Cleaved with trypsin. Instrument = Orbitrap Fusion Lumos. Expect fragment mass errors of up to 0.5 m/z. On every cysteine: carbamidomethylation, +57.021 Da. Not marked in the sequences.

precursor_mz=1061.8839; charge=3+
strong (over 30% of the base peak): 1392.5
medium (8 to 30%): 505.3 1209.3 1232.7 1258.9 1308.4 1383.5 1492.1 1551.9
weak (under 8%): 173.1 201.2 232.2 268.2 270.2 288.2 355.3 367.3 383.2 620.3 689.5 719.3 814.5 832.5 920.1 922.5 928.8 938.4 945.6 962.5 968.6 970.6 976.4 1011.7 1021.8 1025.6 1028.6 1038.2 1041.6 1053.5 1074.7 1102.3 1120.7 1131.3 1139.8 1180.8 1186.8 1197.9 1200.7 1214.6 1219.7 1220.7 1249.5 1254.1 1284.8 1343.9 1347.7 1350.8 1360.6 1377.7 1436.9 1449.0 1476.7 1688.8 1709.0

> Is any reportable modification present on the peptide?
None to report.

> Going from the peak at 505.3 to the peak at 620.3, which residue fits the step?
Delta = 115.0; match: aspartate (D) (residue mass 115.0).

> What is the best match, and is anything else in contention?
  SLSIPAVVGVGESLREIEDGTELLVDGTDGR: very strong

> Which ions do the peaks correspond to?
  232.2 y2
  505.3 y5
  620.3 y6
  719.3 y7
  832.5 y8
  945.6 y9
  1232.7 y12
  1347.7 y13
  1476.7 y14
  1038.2 y19^2+
  1131.3 y21^2+
  1180.8 y22^2+
  1209.3 y23^2+
  1258.9 y24^2+
  1308.4 y25^2+
  1343.9 y26^2+
  1392.5 y27^2+
  1492.1 y29^2+
  201.2 b2
  288.2 b3
  1214.6 y12-18
  1383.5 y27-18^2+
  270.2 b3-18
  383.2 b4-18
  962.5 b11-18
  173.1 a2

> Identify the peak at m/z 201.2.
For m/z 201.2, the assignment is b2: the first 2 residues (SL), charge 1+.

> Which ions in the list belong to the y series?
y2, y5, y6, y7, y8, y9, y12, y13, y14, y19, y21, y22, y23, y24, y25, y26, y27 and y29.

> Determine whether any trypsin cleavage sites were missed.
Yes, 1: after R15.

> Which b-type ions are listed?
b2 and b3.